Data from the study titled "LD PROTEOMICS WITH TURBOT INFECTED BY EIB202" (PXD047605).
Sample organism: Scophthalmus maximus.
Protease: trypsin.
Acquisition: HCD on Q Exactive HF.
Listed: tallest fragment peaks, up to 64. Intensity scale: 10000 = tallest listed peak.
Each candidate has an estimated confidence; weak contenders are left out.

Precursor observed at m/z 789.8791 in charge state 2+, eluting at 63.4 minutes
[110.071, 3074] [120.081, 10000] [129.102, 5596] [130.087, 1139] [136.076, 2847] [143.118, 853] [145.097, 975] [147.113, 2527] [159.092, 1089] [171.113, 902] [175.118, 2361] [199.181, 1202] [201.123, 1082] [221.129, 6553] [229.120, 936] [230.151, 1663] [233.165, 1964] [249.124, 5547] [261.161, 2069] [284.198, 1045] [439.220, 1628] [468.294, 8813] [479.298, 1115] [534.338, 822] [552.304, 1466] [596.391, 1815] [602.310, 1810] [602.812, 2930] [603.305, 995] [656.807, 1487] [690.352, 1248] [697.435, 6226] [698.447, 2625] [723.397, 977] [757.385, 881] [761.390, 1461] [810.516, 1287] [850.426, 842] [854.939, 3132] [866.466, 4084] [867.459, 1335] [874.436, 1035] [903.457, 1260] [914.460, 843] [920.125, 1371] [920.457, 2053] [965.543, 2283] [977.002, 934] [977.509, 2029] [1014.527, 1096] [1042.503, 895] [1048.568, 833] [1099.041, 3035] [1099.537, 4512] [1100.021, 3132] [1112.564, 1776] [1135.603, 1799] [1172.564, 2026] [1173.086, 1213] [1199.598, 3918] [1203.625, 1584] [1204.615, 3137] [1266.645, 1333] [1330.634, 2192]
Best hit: TFMSM[Oxidation]VSNLLYEK
ID confidence: firm, 99%
Elemental formula: C70H111N15O22S2
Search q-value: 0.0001
Precursor neutral mass: 1577.744 Da
Stretches of unproven order: T1-F2, S7-L9, Y11-E12
Marked peaks: {"120.081": "imm. F", "129.102": "y1-H2O", "130.087": "y1-NH3", "136.076": "imm. Y", "147.113": "y1", "221.129": "a2", "249.124": "b2", "439.220": "y3", "552.304": "y4", "656.807": "y11-H2O^2", "866.466": "y7", "965.543": "y8", "1048.568": "y9-CH4SO", "1112.564": "y9", "1135.603": "y10-CH4SO", "1199.598": "y10", "1266.645": "y11-CH4SO", "1330.634": "y11"}